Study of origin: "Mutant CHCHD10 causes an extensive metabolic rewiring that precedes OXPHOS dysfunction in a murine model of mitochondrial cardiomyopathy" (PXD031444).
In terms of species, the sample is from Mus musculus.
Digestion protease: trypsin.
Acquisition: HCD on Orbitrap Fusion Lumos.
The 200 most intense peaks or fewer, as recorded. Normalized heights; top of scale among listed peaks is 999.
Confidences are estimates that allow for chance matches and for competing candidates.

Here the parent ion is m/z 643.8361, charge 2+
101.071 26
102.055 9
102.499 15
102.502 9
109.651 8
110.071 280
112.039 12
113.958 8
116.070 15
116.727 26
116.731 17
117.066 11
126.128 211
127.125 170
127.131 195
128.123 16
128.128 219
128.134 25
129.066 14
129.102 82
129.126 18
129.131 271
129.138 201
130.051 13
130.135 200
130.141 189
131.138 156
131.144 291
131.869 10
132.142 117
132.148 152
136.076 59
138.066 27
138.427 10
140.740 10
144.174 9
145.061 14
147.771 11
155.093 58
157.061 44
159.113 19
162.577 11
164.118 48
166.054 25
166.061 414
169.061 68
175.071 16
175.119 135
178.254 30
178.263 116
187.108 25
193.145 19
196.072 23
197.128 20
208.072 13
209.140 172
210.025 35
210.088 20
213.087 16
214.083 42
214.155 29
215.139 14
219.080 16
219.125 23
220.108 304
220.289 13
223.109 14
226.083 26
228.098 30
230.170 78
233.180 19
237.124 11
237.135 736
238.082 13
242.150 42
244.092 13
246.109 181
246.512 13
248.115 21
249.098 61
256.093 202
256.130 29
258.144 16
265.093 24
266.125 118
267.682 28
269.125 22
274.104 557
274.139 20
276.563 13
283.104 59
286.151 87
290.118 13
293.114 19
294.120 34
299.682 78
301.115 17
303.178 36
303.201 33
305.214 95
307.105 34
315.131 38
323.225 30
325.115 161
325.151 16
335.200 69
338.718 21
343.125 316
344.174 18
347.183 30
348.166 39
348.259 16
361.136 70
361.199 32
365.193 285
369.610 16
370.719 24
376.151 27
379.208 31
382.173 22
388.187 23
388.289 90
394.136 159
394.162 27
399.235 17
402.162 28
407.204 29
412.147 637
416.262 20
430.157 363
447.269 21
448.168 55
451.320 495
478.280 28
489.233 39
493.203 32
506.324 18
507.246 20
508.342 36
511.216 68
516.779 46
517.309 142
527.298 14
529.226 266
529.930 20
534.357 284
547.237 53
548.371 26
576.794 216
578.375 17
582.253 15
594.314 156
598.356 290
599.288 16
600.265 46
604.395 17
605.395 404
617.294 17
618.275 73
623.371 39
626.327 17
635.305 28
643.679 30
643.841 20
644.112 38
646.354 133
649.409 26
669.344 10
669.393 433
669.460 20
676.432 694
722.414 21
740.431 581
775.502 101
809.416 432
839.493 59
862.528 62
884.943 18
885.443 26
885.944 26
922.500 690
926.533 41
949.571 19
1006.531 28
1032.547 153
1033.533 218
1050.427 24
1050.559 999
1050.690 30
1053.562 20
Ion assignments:
m/z 451.320: y1 +K(tmtpro)
m/z 598.356: y2 +M(ox)
m/z 669.393: y3 +A
m/z 740.431: y4 +A
m/z 839.493: y5 +V
m/z 926.533: y6 +S
m/z 274.104: b3 +(ac)-SGS
m/z 361.136: b4 +S
m/z 448.168: b5 +S
m/z 547.237: b6 +V
m/z 618.275: b7 +A
m/z 534.357: y2-CH4SO
m/z 605.395: y3-CH4SO
m/z 676.432: y4-CH4SO
m/z 775.502: y5-CH4SO
m/z 862.528: y6-CH4SO
m/z 949.571: y7-CH4SO
m/z 169.061: b2-H2O
m/z 256.093: b3-H2O
m/z 343.125: b4-H2O
m/z 430.157: b5-H2O
m/z 529.226: b6-H2O
m/z 600.265: b7-H2O
m/z 102.055: a1
m/z 246.109: a3
m/z 242.150: internal VAA
m/z 256.130: internal SSV-H2O
m/z 258.144: internal SVA
m/z 274.139: internal SSV
m/z 290.118: internal AAM(ox)
m/z 305.214: whole tag
m/z 126.128: tag reporter
m/z 127.125: tag reporter
m/z 127.131: tag reporter
m/z 128.123: tag reporter
m/z 128.128: tag reporter
m/z 128.134: tag reporter
m/z 129.126: tag reporter
m/z 129.131: tag reporter
m/z 129.138: tag reporter
m/z 130.135: tag reporter
m/z 130.141: tag reporter
m/z 131.138: tag reporter
m/z 131.144: tag reporter
m/z 132.142: tag reporter
m/z 132.148: tag reporter
Proposed peptide: (ac)-SGSSSVAAM(ox)K(tmtpro) (99%)
Theoretical neutral mass: 1285.6509 Da; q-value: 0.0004; Observed mass: 1285.658 Da